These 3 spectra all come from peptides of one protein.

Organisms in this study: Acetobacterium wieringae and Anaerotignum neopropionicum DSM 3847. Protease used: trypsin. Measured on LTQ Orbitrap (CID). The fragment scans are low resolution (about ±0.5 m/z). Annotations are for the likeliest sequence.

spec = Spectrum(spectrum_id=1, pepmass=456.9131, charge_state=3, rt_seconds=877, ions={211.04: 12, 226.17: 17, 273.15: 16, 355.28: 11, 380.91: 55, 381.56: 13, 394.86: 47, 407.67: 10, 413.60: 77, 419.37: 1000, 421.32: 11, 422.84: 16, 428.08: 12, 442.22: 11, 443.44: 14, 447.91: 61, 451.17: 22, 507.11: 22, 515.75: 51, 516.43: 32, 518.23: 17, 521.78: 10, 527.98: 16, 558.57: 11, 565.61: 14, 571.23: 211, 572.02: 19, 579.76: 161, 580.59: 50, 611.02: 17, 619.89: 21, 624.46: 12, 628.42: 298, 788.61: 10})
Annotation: y6++ at 394.86, y10+++ at 419.37, y8++ at 515.75, y9-H2O++ or y9-NH3++ at 571.23, y9++ at 579.76, y10++ at 628.42
Call: LPQEINENQKR (99%)

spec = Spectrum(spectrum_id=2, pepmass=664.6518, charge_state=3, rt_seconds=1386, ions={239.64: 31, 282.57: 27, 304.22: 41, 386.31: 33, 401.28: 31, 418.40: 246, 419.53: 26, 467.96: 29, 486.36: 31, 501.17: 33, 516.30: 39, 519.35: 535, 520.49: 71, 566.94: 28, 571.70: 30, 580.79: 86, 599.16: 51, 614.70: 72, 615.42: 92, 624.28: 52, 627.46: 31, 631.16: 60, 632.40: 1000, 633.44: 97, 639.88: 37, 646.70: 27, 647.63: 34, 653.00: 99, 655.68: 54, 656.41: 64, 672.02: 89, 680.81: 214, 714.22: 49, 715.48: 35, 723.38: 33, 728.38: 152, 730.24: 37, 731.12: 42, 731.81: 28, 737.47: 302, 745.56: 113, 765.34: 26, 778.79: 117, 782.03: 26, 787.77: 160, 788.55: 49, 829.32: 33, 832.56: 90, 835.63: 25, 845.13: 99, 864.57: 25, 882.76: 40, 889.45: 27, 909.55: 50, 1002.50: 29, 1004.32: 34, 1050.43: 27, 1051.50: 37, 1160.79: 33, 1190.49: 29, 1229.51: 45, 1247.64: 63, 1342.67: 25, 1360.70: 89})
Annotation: y2 at 304.22, y3-NH3 at 401.28, y3 at 418.40, y3 M+1 at 419.53, b4 at 486.36, y4 at 519.35, y4 M+1 at 520.49, b10++ at 580.79, y5-NH3 or b11-H2O++ at 615.42, b11++ at 624.28, y5 at 632.40, y5 M+1 at 633.44, y11++ at 639.88, b12-H2O++ at 672.02, b12++ at 680.81, b13-H2O++ or y6-NH3 at 728.38, b13++ at 737.47, y6 at 745.56, b14++ at 787.77, y7 at 832.56, b15++ at 845.13, y15++ at 882.76, b16++ at 909.55, b11 at 1247.64, b12-H2O at 1342.67, b12 at 1360.70
Call: VEKELDDDSESIITNER (99%)

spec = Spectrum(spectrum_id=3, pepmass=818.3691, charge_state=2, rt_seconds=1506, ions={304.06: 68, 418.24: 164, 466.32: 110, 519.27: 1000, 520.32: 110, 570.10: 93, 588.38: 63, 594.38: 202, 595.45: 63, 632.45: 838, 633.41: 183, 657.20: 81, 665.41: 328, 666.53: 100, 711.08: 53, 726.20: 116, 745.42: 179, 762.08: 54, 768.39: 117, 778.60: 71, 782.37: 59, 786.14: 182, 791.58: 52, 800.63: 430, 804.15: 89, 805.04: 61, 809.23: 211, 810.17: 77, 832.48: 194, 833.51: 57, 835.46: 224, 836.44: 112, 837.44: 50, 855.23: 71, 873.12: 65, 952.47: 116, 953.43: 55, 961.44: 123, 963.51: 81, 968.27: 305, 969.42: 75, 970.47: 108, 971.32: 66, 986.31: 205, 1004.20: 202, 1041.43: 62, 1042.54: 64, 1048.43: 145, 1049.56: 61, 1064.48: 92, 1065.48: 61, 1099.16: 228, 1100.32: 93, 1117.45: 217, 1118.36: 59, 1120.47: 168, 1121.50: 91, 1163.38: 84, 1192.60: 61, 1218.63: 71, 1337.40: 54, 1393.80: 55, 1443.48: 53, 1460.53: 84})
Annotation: y2 at 304.06, y3 at 418.24, y4 at 519.27, y4 M+1 at 520.32, b5-H2O at 570.10, b5 at 588.38, y5 at 632.45, y5 M+1 at 633.41, b6-H2O at 657.20, y6 at 745.42, b7 at 804.15, prec-H2O++ at 809.23, y7 at 832.48, y7 M+1 at 833.51, y8 at 961.44, b9-H2O at 986.31, y9 at 1048.43, y9 M+1 at 1049.56, b10 at 1117.45, b10 M+1 at 1118.36, b11 at 1218.63, b13-H2O at 1443.48
Call: ELDDDSESIITNER (99%)

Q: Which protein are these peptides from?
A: Ferrous iron transport protein B (feoB_2, A0A136WCM2, Anaerotignum neopropionicum).

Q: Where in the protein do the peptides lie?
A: LPQEINENQKR (187-197), VEKELDDDSESIITNER (227-243), ELDDDSESIITNER (230-243).

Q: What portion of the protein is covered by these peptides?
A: The peptides include 28 of the 722 residues of the protein (4%).